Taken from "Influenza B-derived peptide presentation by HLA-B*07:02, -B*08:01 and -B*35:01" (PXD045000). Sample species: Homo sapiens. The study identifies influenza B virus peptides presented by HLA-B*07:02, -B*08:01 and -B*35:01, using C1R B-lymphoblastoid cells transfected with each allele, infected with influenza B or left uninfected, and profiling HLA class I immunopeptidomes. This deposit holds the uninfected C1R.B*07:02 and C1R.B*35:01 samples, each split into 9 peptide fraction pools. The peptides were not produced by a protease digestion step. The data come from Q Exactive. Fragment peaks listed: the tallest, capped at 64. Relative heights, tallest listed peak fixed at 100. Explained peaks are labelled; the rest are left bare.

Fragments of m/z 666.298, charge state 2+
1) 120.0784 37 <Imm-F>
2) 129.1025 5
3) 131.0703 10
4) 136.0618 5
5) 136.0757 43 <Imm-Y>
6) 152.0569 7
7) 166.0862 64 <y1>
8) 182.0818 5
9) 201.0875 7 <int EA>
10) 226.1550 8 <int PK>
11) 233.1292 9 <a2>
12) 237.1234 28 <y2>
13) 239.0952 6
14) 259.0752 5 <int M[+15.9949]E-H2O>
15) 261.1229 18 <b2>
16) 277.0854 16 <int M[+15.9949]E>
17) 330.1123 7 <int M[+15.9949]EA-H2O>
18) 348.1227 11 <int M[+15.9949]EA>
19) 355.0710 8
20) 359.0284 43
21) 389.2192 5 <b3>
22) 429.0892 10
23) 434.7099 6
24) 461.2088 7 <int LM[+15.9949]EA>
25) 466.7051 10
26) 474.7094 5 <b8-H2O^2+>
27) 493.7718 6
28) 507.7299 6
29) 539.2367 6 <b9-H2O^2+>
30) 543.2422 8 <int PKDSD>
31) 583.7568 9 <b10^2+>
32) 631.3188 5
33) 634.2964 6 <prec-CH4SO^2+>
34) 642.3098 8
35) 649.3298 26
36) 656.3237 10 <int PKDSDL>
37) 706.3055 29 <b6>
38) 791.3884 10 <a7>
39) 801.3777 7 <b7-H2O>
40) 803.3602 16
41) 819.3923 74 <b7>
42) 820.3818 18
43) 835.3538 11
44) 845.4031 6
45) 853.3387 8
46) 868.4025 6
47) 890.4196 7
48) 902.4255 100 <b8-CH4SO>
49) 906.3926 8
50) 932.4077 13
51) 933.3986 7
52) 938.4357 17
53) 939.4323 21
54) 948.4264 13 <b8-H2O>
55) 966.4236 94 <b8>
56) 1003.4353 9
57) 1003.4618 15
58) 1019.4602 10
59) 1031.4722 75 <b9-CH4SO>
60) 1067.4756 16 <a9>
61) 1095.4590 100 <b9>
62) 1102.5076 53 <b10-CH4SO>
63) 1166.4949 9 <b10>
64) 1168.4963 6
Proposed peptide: YPKDSDLM[+15.9949]EAF
Match confidence: 99%
Other contenders: none close
Modifications: oxidation on M8 | Molecular formula: C59H86N12O21S | Calculated monoisotopic mass: 1330.5751 Da | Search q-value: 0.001 | Measured neutral mass: 1330.581 Da | Order taken from the database: Y1-P2, D4-D6